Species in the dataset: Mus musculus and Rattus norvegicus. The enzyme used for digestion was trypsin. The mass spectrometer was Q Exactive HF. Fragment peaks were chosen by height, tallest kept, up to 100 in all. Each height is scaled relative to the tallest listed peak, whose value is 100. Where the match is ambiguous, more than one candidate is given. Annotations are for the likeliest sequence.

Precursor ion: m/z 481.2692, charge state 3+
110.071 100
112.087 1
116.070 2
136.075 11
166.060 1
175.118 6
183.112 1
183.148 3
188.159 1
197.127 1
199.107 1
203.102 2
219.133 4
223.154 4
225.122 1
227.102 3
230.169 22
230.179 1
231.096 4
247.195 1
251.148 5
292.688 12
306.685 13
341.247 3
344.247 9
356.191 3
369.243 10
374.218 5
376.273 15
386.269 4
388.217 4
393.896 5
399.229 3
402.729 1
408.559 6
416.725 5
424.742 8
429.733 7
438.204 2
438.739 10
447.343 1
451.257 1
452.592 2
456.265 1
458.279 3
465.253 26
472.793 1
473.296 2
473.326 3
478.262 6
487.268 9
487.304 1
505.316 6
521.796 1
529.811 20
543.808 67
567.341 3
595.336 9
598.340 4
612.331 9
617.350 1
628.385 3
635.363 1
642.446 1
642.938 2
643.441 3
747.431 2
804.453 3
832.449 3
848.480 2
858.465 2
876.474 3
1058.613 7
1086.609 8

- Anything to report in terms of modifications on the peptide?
  Yes, the following: a TMT 6/10/11-plex tag on the N-terminus.

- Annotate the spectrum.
  y2	219.133
y3	356.191
b1	386.269
b3 2+	306.685
b4 2+	388.217
b5	876.474
b5 2+	438.739
b6 2+	487.268
b7	1086.609
b7 2+	543.808
b8 2+	612.331
b3-NH3	595.336
b5-H2O	858.465
b5-H2O 2+	429.733
b6-H2O 2+	478.262
a5	848.480
a7	1058.613
internal TP	199.107
internal IH-CO	223.154
internal PE	227.102
internal IH	251.148
imm H	110.071
imm R-NH3	112.087
imm Y	136.075
whole tag	230.169

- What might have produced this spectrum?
  1. (+229.16)-RPEYTPIHLS (confidence 0.99)

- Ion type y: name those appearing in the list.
  y2 and y3.

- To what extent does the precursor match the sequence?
  The calculated value is m/z 481.2715, and the resulting error is -4.9 ppm.

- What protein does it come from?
  Calcipressin-1 (Rcan1, Q9JHG6, Mus musculus), residues 242 to 251; number of other genes with the same peptide: 1.